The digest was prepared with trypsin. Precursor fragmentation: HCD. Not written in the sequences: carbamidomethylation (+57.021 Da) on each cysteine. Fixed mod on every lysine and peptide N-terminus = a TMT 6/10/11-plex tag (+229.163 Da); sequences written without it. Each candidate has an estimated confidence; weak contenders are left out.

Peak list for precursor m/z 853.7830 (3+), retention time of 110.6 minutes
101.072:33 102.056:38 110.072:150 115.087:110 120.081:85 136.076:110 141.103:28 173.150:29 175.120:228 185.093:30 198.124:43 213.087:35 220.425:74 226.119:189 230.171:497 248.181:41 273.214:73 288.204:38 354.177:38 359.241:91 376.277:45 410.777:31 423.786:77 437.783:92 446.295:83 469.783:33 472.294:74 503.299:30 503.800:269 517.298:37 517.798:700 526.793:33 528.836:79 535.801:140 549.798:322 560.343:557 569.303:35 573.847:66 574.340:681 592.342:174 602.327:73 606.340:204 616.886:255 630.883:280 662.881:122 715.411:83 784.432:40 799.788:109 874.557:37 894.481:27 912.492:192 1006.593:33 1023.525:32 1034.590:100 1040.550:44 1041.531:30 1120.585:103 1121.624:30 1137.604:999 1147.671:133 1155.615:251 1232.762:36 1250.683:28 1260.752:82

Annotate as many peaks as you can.
175.120 -> y1 +R, 288.204 -> y2 +I, 359.241 -> y3 +A, 602.327 -> y5 +NE, 715.411 -> y6 +I, 469.783 -> b4(2+), 549.798 -> b5(2+) +C, 606.340 -> b6(2+) +L, 662.881 -> b7(2+) +I, 784.432 -> y7-H3PO4, 912.492 -> y8-H3PO4, 1040.550 -> y9-H3PO4, 1137.604 -> y10-H3PO4, 569.303 -> y10-H3PO4(2+), 1250.683 -> y11-H3PO4, 874.557 -> b4-CH4SO, 1034.590 -> b5-CH4SO, 1147.671 -> b6-CH4SO, 1260.752 -> b7-CH4SO, 354.177 -> PQQ internal, 101.072 -> immonium Q, 102.056 -> immonium E, 120.081 -> immonium F, 230.171 -> tag ion

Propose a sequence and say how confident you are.
M(+15.99)KGFCLIPQQS(+79.97)INEAIR, 99%

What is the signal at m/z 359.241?
The peak at m/z 359.241 is y3: the last 3 residues (AIR), charge 1+.

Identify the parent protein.
Glutamate receptor 1 (Gria1, P23818), residues 839 to 855.

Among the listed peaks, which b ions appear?
b4, b5, b6 and b7.